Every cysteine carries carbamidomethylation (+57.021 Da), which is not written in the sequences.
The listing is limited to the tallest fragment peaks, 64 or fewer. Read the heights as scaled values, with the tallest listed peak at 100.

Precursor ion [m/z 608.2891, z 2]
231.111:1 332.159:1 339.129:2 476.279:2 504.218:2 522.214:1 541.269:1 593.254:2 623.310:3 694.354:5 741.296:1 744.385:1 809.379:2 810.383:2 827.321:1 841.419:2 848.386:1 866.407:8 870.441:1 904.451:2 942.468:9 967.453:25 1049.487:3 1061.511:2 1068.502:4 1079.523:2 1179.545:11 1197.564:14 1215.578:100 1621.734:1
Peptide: FTTGDAM(ox)SK(hib)R
Probability correct: 90%
Calculated monoisotopic mass: 1214.5601 Da
Precursor mass error: +2.9 ppm
Bonds covered: 8 of 9
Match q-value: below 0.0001
Protein: Coactosin-like protein (Cotl1, Q9CQI6)
Species: Mus musculus
Labelled peaks: 231.111 -> b2-H2O, 332.159 -> b3-H2O, 476.279 -> y3, 504.218 -> b5-H2O, 522.214 -> b5, 593.254 -> b6, 623.310 -> y4, 694.354 -> y5, 809.379 -> y6, 827.321 -> b8, 848.386 -> y7-H2O, 866.407 -> y7, 967.453 -> y8, 1068.502 -> y9

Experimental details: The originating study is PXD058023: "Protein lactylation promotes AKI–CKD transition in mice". The sample originates from Mus musculus. Sample conditions: material: kidney. Digestion of the proteins employed trypsin. MS/MS acquired on timsTOF Pro. Fragment m/z values are singly charged equivalents where a charge could be assigned, and as recorded otherwise.